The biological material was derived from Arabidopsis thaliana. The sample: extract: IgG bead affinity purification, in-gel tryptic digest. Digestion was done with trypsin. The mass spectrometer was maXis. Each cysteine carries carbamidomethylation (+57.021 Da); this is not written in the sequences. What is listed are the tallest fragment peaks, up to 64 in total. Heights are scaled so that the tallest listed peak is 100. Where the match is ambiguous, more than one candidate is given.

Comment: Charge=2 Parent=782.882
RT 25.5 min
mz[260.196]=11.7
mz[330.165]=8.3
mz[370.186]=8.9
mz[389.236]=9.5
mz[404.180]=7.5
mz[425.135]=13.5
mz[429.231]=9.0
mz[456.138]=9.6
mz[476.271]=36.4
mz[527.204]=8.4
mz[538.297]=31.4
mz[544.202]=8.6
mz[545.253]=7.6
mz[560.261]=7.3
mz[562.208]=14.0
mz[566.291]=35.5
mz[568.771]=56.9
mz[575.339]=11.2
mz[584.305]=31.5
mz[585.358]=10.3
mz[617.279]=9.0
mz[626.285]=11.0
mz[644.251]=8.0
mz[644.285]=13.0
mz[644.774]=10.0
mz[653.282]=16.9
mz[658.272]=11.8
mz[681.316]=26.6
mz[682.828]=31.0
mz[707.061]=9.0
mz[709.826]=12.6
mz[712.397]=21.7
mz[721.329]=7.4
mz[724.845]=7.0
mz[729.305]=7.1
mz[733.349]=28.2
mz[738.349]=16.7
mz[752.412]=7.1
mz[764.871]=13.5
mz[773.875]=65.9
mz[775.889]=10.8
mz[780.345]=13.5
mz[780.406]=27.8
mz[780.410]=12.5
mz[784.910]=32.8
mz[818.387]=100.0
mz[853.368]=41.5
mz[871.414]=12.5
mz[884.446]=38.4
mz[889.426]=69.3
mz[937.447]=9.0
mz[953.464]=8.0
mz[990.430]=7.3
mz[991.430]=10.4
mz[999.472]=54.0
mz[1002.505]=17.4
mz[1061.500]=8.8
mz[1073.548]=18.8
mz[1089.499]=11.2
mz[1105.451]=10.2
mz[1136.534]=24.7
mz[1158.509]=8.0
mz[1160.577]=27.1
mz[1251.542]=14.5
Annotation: 260.196 = y2 +LK, 389.236 = y3 +E, 476.271 = y4 +S, 575.339 = y5 +V, 712.397 = y6 +H, 884.446 = y8 +GD, 999.472 = y9 +N(deam), 1136.534 = y10 +H, 568.771 = y10++, 1251.542 = y11 +D, 626.285 = y11++, 682.828 = y12++ +L, 733.349 = y13++ +T, 429.231 = b4, 566.291 = b5 +H, 681.316 = b6 +N(deam), 738.349 = b7 +G, 853.368 = b8 +D, 990.430 = b9 +H, 1089.499 = b10 +V, 545.253 = b10++, 653.282 = b12++ +SE, 709.826 = b13++ +L, 560.261 = y10-NH3++, 617.279 = y11-H2O++, 724.845 = y13-NH3++, 721.329 = b7-NH3, 1158.509 = b11-H2O, 644.285 = b12-H2O++, 644.774 = b12-NH3++, 538.297 = a5, 1061.500 = a10, 773.875 = precursor-H2O++, 330.165 = int. TLD
Match: VTLDHN(deam)GDHVSELK
Assignment confidence: 0.99
Alternative assignments: none in contention
PTMs: deamidation on N6
Bonds covered: 13 of 13
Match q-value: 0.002
Order not fixed by the main ion series: none